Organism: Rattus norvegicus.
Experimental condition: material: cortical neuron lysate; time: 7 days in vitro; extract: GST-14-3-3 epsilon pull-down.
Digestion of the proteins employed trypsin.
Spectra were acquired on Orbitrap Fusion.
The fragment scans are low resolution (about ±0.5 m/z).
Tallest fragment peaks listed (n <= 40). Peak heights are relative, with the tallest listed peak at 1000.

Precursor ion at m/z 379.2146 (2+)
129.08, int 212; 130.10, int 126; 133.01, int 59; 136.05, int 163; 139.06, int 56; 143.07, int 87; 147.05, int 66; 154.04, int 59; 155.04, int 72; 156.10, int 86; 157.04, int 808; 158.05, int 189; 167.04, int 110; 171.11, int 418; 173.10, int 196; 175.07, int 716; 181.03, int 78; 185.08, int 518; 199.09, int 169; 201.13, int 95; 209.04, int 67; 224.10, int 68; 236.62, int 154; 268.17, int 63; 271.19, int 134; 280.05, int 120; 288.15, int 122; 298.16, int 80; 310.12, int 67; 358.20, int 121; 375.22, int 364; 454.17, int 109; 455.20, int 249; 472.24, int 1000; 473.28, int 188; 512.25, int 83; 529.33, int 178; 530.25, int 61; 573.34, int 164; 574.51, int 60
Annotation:
m/z 175.07: y(1)+ +R
m/z 288.15: y(2)+ +L
m/z 375.22: y(3)+ +S
m/z 472.24: y(4)+ +P
m/z 236.62: y(4)++
m/z 573.34: y(5)+ +T
m/z 185.08: b(2)+ +SP
m/z 271.19: y(2)-NH3+
m/z 358.20: y(3)-NH3+
m/z 455.20: y(4)-NH3+
m/z 167.04: b(2)-H2O+
m/z 268.17: b(3)-H2O+
m/z 157.04: a(2)+
m/z 473.28: y(4)+ iso1
m/z 574.51: y(5)+ iso1
First choice: SPTPSLR
Conf.: confident, 99%
Runners-up: none
Mods: none; Mass error: +2.2 ppm; Backbone bonds with an ion: 5 of 6; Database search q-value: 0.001; Protein match: Alpha-tubulin N-acetyltransferase 1 (Atat1, Q6MG11); Position in protein: 196-202; Observed mass: 756.415 Da